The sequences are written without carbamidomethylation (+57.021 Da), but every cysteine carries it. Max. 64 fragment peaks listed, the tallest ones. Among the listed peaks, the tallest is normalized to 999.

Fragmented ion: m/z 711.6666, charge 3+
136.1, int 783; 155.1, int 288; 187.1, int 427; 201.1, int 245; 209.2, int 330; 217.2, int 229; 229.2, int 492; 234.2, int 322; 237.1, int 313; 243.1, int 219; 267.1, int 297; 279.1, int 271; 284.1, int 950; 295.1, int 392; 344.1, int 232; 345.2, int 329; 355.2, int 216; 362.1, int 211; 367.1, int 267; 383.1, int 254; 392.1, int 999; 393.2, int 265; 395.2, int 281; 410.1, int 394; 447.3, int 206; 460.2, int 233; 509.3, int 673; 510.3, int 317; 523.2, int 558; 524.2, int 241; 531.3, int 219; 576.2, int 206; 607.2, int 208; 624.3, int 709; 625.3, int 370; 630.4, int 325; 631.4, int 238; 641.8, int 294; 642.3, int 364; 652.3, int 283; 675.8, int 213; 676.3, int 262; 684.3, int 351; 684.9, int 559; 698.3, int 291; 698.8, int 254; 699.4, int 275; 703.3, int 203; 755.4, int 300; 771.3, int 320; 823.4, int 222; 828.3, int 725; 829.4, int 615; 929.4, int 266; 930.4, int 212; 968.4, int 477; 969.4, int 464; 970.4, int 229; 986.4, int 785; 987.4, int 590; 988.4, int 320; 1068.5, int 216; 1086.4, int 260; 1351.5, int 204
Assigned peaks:
234.2 → y2 +SK
362.1 → y3 +Q
509.3 → y4 +F
624.3 → y5 +D
771.3 → y6 +F
828.3 → y7 +G
929.4 → y8 +T
986.4 → y9 +G
684.9 → y13++
229.2 → b2 +ID
392.1 → b3 +Y
523.2 → b4 +M
383.1 → b6++ +IE
460.2 → b8++ +PG
755.4 → b14++
217.2 → y2-NH3
344.1 → y3-H2O
607.2 → y5-NH3
1068.5 → y10-NH3
675.8 → y13-H2O++
201.1 → a2
136.1 → imm(Y)
393.2 → b3 13C
524.2 → b4 13C
625.3 → y5 13C
987.4 → y9 13C
Sequences that fit:
#1 IDYMIEPGEVGTGFDFQSK (confidence 0.99)
Molecular formula: C96H141N21O32S; Calculated mass: 2131.9772 Da; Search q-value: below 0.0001; Source protein: Elongation factor G 2 (fusA2, Q10W80); Protein positions: 507-525; Protein's organism: Trichodesmium erythraeum; Residues the ladder does not order: I1-D2, I5-E6, P7-G8, E9-V10, S18-K19

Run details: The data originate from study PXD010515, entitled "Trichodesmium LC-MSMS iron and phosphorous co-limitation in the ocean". This sample is of Trichodesmium erythraeum IMS101 origin. The sample: strain: IMS101. Proteins were digested with trypsin. Instrument used: Orbitrap Fusion. Low-resolution MS/MS; allow 0.5 m/z on fragment masses.